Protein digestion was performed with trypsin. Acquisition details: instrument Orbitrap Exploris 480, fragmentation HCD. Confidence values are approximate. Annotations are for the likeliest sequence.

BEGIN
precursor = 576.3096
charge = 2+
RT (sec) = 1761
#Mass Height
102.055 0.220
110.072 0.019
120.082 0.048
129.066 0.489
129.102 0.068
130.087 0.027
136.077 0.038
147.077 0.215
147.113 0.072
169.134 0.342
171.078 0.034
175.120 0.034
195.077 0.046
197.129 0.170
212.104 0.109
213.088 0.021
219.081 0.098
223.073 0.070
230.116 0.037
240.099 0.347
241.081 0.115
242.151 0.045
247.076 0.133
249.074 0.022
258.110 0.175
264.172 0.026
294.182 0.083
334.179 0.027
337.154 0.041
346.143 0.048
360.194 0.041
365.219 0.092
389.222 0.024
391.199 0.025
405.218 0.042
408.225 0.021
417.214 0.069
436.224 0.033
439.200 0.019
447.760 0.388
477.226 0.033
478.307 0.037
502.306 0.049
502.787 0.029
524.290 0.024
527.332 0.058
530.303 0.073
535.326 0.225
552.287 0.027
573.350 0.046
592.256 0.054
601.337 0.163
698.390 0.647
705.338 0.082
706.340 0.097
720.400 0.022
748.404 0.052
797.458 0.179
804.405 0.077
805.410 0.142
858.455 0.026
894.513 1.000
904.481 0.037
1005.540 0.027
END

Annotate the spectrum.
a1 102.06; imm. F 120.08; y1-H2O 129.10; y1-NH3 130.09; imm. Y 136.08; y1 147.11; internal-PV-CO 169.13; internal-PV 197.13; a2 230.12; b2-H2O 240.10; b2-NH3 241.08; internal-GLA 242.15; b2 258.11; y2 294.18; internal-YGL 334.18; b3-H2O 337.15; internal-PVY 360.19; y3 365.22; internal-GLAF 389.22; internal-YGLA 405.22; internal-PVYG 417.21; b4-H2O 436.22; y8++ 447.76; y4 478.31; internal-PVYGL 530.30; y5 535.33; internal-PVYGLA 601.34; y6 698.39; y7 797.46; y8 894.51; y9-NH3 1005.54

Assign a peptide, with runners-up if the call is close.
EQPVYGLAFK (confidence 99%)